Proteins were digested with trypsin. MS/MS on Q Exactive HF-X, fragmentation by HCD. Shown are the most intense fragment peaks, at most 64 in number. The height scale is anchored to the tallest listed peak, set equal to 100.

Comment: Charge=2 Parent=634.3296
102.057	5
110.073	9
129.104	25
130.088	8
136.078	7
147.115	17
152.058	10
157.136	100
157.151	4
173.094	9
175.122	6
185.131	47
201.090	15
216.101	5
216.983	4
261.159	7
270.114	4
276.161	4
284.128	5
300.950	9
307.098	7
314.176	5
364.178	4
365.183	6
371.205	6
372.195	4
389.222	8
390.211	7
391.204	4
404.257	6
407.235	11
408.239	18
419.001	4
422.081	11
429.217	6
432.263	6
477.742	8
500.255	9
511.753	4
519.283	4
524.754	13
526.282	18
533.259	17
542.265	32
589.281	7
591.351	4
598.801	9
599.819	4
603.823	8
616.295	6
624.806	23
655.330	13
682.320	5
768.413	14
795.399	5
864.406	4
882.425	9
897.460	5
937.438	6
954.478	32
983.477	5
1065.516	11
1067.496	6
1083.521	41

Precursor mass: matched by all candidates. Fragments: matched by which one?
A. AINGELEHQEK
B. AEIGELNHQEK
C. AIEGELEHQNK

The answer is C. b and y ions matched to peaks: 6 for A, 9 for B and 12 for C.

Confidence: 99%
Fragment matches:
* 102.057 = E immonium
* 110.073 = H immonium
* 129.104 = y1-18
* 130.088 = y1-17
* 147.115 = y1
* 157.136 = a2
* 185.131 = b2
* 261.159 = y2
* 314.176 = b3
* 372.195 = y3-17
* 389.222 = y3
* 477.742 = y8(2+)
* 526.282 = y4
* 533.259 = y9-18(2+)
* 542.265 = y9(2+)
* 598.801 = y10(2+)
* 655.330 = y5
* 768.413 = y6
* 897.460 = y7
* 954.478 = y8
* 1065.516 = y9-18
* 1083.521 = y9